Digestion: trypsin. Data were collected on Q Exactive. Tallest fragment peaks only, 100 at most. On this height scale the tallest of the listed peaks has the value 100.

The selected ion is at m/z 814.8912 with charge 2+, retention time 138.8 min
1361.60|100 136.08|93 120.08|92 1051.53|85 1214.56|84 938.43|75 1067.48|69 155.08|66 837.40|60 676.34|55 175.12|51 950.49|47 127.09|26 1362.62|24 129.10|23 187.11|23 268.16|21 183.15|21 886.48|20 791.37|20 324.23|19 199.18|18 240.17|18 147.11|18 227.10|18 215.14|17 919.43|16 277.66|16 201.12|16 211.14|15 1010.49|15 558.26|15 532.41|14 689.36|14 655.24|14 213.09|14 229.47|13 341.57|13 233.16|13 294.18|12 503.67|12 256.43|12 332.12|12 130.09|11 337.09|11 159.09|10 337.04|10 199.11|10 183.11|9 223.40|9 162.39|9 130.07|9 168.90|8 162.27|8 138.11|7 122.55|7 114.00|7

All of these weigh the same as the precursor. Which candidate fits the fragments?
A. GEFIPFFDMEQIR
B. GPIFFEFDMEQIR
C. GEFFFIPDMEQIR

Which one? B, GPIFFEFDMEQIR.

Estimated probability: 0.99
Identified fragments: 120.08 imm(F); 127.09 a2; 155.08 b2; 175.12 y1; 183.15 int. PI-CO; 211.14 int. PI; 240.17 a3; 268.16 b3; 676.34 y5; 791.37 y6; 938.43 y7; 1067.48 y8; 1214.56 y9; 1361.60 y10